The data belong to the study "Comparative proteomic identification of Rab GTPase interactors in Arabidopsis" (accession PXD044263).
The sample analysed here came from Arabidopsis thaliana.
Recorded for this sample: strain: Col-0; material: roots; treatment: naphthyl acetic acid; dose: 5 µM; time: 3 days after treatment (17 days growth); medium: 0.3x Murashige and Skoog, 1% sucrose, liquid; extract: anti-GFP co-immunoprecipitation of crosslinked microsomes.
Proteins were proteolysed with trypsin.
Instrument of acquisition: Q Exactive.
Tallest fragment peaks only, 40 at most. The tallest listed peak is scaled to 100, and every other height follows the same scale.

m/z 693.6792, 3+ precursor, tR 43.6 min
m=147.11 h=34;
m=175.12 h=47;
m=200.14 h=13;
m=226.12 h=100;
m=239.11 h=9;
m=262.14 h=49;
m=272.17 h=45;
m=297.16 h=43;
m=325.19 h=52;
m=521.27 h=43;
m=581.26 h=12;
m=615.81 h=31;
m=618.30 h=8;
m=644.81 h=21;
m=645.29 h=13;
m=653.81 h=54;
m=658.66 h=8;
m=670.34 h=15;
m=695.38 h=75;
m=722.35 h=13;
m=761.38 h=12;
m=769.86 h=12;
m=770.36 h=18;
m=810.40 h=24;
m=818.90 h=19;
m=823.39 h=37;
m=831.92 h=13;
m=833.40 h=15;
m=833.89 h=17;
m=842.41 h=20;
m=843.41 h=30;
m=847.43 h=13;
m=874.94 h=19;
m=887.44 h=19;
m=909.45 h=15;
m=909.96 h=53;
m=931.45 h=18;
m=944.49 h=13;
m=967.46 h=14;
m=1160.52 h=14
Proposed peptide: APQVYTIPPPKEQMAKDK with a calcium ion in place of two protons (+37.947 Da); the site is not settled
Assignment confidence: 0.40
Other candidates: -
Observed mass: 2078.016 Da
Fragment ions:
m/z 653.81: y11++
m/z 325.19: int PQV
m/z 262.14: y2+
m/z 297.16: b3+
m/z 147.11: y1+
m/z 644.81: y11-H2O++
m/z 842.41: y14++
m/z 833.89: y14-NH3++
m/z 909.45: b16++
m/z 833.40: y14-H2O++
m/z 645.29: y11-NH3++